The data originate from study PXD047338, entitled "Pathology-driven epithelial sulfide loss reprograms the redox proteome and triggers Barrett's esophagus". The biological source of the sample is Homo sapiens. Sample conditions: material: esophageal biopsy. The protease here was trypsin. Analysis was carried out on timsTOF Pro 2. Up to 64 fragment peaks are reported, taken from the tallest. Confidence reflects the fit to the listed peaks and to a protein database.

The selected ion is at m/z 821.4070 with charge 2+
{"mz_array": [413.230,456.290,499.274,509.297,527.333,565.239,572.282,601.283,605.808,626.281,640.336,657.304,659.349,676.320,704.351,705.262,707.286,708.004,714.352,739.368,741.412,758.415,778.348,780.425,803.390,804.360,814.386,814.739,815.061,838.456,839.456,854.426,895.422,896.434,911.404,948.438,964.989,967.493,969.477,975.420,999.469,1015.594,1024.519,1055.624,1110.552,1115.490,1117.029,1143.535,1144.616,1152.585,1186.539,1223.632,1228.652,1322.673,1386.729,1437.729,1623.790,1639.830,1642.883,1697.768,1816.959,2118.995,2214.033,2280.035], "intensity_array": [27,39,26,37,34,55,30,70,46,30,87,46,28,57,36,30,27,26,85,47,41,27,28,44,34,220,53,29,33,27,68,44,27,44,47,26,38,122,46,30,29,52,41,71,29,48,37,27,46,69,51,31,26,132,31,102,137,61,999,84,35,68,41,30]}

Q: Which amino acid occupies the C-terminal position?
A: That is tryptophan (W).

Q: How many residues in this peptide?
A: Residue count: 15.

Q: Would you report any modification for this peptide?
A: None.

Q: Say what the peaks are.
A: {"y7": 804.360, "y10 +PDV": 1115.490, "y11 +A": 1186.539, "y13^2 +IK": 714.352, "b4": 456.290, "b8": 838.456, "b9 +E": 967.493, "b10 +G": 1024.519, "b11 +Q": 1152.585, "b13 +GL": 1322.673, "b14 +D": 1437.729, "y6-H2O": 657.304, "b5-H2O": 509.297}

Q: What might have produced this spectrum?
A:
1. VDIKAPDVEGQGLDW 0.99

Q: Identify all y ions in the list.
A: y7, y10, y11 and y13.

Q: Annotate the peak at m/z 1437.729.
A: The peak at m/z 1437.729 is the ion b14, which here means the first 14 residues (VDIKAPDVEGQGLD), charge 1+.